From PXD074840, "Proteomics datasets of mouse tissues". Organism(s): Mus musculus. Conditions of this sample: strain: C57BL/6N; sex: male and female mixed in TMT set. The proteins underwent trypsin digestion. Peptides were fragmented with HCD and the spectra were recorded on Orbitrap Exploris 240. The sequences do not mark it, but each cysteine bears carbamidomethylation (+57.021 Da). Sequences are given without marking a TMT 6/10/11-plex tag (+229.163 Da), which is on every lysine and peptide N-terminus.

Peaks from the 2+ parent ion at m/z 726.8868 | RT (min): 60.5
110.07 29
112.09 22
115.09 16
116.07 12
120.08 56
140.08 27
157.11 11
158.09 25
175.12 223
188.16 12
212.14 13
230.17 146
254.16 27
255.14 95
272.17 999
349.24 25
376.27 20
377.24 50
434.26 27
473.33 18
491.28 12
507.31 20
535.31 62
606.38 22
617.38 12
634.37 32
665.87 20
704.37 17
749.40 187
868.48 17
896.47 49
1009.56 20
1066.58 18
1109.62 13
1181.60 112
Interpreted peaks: y1 (175.12) | y2 (272.17) | y6 (704.37) | b1 (377.24) | b2 (434.26) | b3 (535.31) | b4 (634.37) | b5 (749.40) | b6 (896.47) | b7 (1009.56) | b8 (1066.58) | b9 (1181.60) | y1-H2O (157.11) | y1-NH3 (158.09) | y2-H2O (254.16) | y2-NH3 (255.14) | a1 (349.24) | a3 (507.31) | a4 (606.38) | a6 (868.48) | immonium R-NH3 (112.09) | immonium F (120.08) | tag ion (230.17)
Call: FGTVDFLGDPR
Chance of being right: 0.99
PTMs: only the fixed ones | Molecular formula: C64[13C]4H102N15[15N]O19 | Calculated monoisotopic mass: 1451.7612 Da | Mass error: -1.5 ppm | Share of listed intensity explained: 92% | Bond coverage: 10 of 10 | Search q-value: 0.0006 | Residues the ladder does not order: none